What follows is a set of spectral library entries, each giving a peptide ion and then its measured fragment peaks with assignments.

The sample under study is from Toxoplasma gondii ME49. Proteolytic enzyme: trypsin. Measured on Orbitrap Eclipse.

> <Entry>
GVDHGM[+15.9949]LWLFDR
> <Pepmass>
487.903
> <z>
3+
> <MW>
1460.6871
110.071 12 imm H
120.081 31 imm F
129.102 27 a(2)
130.065 20
132.081 10
136.075 13
147.112 10
159.091 100 imm W
173.092 7
175.119 60 y(1)
177.103 7
180.102 16
181.521 17
183.149 11
187.087 14
223.106 8
227.176 10
233.165 7
242.152 7
244.101 7
256.108 7
260.197 18
261.128 16 M[+15.9949]L internal
272.125 7 b(3)
273.131 11
275.124 14
288.136 10
290.147 10 y(2)
301.188 11
306.118 10
312.178 24
331.663 8
349.668 12
371.174 10
375.219 7
389.182 8
410.709 8
419.206 14 y(3)-18
437.215 69 y(3)
437.275 7
442.710 14
457.151 9 DHGM[+15.9949] internal
471.202 11
508.274 7
547.276 13
549.243 15 b(6)-64
550.300 89 y(4)
604.346 7
613.241 32 b(6)
616.376 7
627.266 7
662.324 11 b(7)-64
674.373 9
675.345 26
677.304 11
698.334 13 a(7)
702.395 8
726.325 43 b(7)
736.379 23 y(5)
745.406 18
761.429 8
871.404 15
878.426 12
990.514 8
Match probability: 99%